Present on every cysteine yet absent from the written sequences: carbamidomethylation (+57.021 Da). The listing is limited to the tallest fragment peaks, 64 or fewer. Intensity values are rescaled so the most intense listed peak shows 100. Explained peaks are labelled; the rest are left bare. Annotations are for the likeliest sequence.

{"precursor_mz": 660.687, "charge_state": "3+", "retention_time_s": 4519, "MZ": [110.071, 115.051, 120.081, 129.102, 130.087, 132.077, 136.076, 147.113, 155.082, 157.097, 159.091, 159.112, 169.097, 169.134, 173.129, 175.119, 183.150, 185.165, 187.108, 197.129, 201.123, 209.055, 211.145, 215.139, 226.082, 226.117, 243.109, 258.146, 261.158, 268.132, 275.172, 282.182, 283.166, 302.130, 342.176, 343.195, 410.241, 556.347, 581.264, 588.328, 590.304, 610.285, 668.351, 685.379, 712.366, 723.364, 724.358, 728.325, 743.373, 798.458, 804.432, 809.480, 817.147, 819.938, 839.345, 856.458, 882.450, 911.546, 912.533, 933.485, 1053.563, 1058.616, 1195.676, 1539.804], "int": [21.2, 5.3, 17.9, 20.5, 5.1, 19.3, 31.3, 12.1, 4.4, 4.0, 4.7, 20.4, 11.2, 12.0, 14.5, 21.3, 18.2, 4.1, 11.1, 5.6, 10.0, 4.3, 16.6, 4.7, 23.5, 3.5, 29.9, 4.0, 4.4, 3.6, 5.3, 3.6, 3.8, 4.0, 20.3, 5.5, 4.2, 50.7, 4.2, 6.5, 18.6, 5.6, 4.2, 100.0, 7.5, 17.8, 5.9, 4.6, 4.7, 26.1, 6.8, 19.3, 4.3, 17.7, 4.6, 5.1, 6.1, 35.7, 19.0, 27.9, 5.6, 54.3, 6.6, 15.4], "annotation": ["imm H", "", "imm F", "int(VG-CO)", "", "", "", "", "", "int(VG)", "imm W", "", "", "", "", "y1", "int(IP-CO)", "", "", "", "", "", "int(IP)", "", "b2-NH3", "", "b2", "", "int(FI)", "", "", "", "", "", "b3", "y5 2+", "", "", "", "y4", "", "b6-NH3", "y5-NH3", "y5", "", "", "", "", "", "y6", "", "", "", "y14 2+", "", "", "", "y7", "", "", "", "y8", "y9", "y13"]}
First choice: NQVVGEGTHFIIPWVQR
Probability correct: 99%
Mods: none
Calculated monoisotopic mass: 1979.0377 Da
Order not shown by the fragments: N1-Q2, G5-T8, W14-Q16

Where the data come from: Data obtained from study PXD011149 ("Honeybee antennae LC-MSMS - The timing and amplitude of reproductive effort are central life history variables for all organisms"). The sample was sourced from Apis mellifera. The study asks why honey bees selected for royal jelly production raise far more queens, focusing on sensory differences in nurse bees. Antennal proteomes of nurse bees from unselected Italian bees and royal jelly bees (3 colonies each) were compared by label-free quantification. Proteins were proteolysed with trypsin. Instrument | Q Exactive.